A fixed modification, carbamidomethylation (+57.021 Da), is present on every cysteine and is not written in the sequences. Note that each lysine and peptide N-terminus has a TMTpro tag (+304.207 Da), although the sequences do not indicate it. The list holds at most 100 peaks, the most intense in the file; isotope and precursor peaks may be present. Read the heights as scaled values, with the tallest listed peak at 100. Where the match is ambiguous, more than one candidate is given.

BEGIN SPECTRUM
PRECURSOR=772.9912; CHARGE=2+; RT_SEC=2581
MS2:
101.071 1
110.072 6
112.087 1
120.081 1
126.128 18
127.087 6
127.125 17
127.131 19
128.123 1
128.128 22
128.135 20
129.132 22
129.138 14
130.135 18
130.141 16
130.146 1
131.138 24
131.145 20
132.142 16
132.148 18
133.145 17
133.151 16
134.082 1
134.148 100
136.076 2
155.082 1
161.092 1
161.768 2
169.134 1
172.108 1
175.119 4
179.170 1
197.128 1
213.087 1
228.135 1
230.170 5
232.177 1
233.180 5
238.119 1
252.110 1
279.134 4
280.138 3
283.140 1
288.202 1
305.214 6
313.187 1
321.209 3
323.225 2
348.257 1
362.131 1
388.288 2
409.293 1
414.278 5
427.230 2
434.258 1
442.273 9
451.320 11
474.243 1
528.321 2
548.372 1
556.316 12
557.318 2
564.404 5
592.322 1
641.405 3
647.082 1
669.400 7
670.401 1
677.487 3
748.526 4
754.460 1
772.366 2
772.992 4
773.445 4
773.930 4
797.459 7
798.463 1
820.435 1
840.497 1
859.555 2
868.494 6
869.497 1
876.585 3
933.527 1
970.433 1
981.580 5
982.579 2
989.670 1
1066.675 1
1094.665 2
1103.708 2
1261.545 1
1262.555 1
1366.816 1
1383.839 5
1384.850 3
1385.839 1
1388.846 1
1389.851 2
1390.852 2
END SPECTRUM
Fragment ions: y1+ (451.320), y2+ (564.404), y3+ (677.487), y4+ (748.526), y5+ (876.585), y6+ (989.670), y7+ (1103.708), b1+ (442.273), b2+ (556.316), b3+ (669.400), b4+ (797.459), b5+ (868.494), b6+ (981.580), b7+ (1094.665), y5-NH3+ (859.555), a1+ (414.278), a2+ (528.321), a3+ (641.405), a5+ (840.497), a7+ (1066.675), prec++ (772.992), int. NI (228.135), int. IQA (313.187), int. NIQA (427.230), Q immonium (101.071), H immonium (110.072), tag ion (305.214), reporter ion (126.128), reporter ion (127.125), reporter ion (127.131), reporter ion (128.123), reporter ion (128.128), reporter ion (128.135), reporter ion (129.132), reporter ion (129.138), reporter ion (130.135), reporter ion (130.141), reporter ion (130.146), reporter ion (131.138), reporter ion (131.145), reporter ion (132.142), reporter ion (132.148), reporter ion (133.145), reporter ion (133.151), reporter ion (134.148), b2+ iso1 (557.318), b3+ iso1 (670.401), b4+ iso1 (798.463), b5+ iso1 (869.497), b6+ iso1 (982.579)
Hits:
1. HNIQALLK	99%
Modifications: only the fixed ones; Elemental formula: C58[13C]14H123N15[15N]4O17; Precursor error: -1.1 ppm; Backbone bonds with an ion: 7 of 7; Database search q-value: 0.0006; Organism: Homo sapiens

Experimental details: The biological source of the sample is Homo sapiens. The proteins had been digested by trypsin. Instrument: Q Exactive (fragmentation by HCD).